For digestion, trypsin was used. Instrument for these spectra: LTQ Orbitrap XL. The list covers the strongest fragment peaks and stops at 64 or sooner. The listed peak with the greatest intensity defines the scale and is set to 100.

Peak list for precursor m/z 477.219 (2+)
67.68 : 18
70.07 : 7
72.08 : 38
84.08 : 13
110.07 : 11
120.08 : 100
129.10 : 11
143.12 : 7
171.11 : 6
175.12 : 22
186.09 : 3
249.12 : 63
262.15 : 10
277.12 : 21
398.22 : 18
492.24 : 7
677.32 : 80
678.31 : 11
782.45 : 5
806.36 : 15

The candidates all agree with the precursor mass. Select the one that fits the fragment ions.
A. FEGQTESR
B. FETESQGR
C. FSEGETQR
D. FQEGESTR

Candidate A: FEGQTESR.

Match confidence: 0.99
Matched peaks: 175.12 (y1) | 262.15 (y2) | 492.24 (y4) | 677.32 (y6) | 806.36 (y7) | 277.12 (b2) | 249.12 (a2) | 120.08 (imm F)